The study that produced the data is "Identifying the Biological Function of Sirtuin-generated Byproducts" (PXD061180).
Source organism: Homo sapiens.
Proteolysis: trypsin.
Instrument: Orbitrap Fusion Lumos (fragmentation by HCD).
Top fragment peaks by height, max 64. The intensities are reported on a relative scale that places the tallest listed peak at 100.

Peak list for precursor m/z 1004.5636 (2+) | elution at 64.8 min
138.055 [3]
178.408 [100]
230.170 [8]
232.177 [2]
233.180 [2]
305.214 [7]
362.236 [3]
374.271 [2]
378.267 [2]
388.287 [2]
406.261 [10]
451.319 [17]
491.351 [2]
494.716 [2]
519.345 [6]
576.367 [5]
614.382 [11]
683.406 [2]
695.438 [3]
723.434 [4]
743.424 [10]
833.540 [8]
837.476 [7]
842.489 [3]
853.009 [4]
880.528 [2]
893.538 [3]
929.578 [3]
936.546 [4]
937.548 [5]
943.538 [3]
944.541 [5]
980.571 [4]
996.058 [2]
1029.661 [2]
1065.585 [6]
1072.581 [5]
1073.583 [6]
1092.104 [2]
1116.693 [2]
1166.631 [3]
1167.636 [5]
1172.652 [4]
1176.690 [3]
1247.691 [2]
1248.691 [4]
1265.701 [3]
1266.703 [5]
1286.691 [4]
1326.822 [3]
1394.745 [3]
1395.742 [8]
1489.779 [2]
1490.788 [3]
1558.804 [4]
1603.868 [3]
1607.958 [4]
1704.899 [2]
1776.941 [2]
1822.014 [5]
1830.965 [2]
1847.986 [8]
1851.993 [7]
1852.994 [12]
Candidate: (+304.21)-TIGFNVETVEYK(+304.21) [high]
Mods: a TMTpro tag on the N-terminus and a TMTpro tag on K12; Formula: C80[13C]14H148N16[15N]4O27; Calculated monoisotopic mass: 2007.1174 Da; Mass error: -2.4 ppm; Share of listed intensity explained: 34%; Cleavages seen: 11 of 11; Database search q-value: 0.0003; Observed mass: 2007.113 Da; Peptide ends: one end was not made by the enzyme
Annotation: 451.319 (y1) | 614.382 (y2) | 743.424 (y3) | 842.489 (y4) | 943.538 (y5) | 1072.581 (y6) | 1489.779 (y10) | 406.261 (b1) | 519.345 (b2) | 576.367 (b3) | 723.434 (b4) | 837.476 (b5) | 936.546 (b6) | 1065.585 (b7) | 1166.631 (b8) | 1265.701 (b9) | 1394.745 (b10) | 1247.691 (b9-H2O) | 378.267 (a1) | 491.351 (a2) | 695.438 (a4) | 996.058 (prec-NH3(2+)) | 305.214 (cleaved tag) | 1073.583 (y6 iso1) | 1167.636 (b8 iso1)